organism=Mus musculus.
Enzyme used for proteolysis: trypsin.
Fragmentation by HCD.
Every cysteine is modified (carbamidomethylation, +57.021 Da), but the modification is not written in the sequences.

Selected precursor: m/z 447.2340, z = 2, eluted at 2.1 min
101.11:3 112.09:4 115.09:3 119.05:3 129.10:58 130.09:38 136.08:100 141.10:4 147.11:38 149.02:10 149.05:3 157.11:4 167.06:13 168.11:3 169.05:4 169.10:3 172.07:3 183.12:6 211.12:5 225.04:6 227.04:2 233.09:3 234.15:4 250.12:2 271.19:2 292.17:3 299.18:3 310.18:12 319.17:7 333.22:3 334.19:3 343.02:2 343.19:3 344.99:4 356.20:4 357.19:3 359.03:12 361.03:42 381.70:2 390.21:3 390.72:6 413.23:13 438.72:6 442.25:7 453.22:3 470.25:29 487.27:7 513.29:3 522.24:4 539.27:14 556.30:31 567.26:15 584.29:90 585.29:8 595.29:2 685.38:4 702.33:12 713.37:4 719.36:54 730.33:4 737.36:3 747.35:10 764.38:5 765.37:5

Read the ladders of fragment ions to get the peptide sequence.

The precursor is at m/z 447.2340, its charge is 2+, and its neutral mass is 892.453 Da.

y ions, from the C-terminus, starting at water plus a proton (19.018):
y1 147.11: +128.09 = K
y2 310.18: +163.07 = Y
y(n) 595.29: +285.11 = a stretch that the mass alone does not identify
y(n) 737.36: +142.07 = a mass that would fit A + A
Between the last y ion and the whole peptide (MH+): 156.10 = R

Starting from a proton (1.007), the b series reads from the N-terminus:
b(n) 299.18: +298.17 = a stretch that the mass alone does not identify
b(n) 356.20: +57.02 = G
b(n) 413.23: +57.03 = G
b(n) 470.25: +57.02 = G
b(n) 584.29: +114.04 = N
b(n) 747.35: +163.06 = Y
Spacing between the final b ion and MH+ minus water: 128.10 = K

Sequence with mass gaps: R[142.07]GGGNYK.

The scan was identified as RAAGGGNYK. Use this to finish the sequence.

142.07: AA, 142.074 by calculation
Total: 892.452 Da calculated, 892.453 Da from the precursor.

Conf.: firm, 99%
Fragment ions: 136.08: Imm-Y; 584.29: b7; 129.10: y1-H2O; 719.36: a8; 147.11: y1; 130.09: y1-NH3; 556.30: a7; 470.25: b6; 567.26: b7-NH3; 413.23: b5; 310.18: y2; 747.35: b8; 442.25: a6; 438.72: p-NH3++; 211.12: b2-NH3; 112.09: Imm-R-NH3; 356.20: b4; 730.33: b8-NH3; 172.07: int(GN); 299.18: b3; 292.17: y2-H2O; 101.11: Imm-K; 737.36: y8; 453.22: b6-NH3; 595.29: y6; 271.19: a3